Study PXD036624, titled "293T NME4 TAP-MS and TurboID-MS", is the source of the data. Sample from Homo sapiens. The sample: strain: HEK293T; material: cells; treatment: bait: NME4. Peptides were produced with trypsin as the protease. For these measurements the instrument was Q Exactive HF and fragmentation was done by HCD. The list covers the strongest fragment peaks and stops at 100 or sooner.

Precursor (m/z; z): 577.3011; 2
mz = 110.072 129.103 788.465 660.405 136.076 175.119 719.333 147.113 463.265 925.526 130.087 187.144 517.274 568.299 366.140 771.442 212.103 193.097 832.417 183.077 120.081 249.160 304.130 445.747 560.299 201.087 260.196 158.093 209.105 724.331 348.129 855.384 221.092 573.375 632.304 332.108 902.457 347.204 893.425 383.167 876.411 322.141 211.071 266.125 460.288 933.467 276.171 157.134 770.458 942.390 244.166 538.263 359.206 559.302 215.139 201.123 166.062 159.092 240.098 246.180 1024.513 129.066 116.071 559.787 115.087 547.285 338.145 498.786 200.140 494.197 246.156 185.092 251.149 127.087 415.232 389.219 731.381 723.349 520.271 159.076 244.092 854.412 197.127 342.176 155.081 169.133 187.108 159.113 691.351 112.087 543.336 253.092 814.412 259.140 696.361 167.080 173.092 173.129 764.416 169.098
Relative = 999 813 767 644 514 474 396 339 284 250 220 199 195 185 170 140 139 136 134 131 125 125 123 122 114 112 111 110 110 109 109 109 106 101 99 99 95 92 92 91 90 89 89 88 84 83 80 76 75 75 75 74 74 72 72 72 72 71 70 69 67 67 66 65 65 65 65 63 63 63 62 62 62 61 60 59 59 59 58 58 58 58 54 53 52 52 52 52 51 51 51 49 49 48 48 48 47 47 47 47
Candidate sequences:
1. [+42.0106]-DAHQSLLATR (probable, 85%)
Mass error: -0.9 ppm; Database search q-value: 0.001; From protein: Pyruvate carboxylase, mitochondrial (PC, P11498); Species: Homo sapiens; Precursor neutral mass: 1152.588 Da; Order not fixed by the main ion series: none
Peaks accounted for:
m/z 110.072: H immonium
m/z 112.087: R-NH3 immonium
m/z 158.093: y1-NH3
m/z 175.119: y1
m/z 201.087: a2
m/z 211.071: b2-H2O
m/z 259.140: y2-NH3
m/z 276.171: y2
m/z 338.145: a3
m/z 347.204: y3
m/z 348.129: b3-H2O
m/z 366.140: b3
m/z 460.288: y4
m/z 463.265: y8 2+
m/z 494.197: b4
m/z 498.786: y9 2+
m/z 568.299: p-H2O 2+
m/z 573.375: y5
m/z 660.405: y6
m/z 770.458: y7-H2O
m/z 771.442: y7-NH3
m/z 788.465: y7
m/z 925.526: y8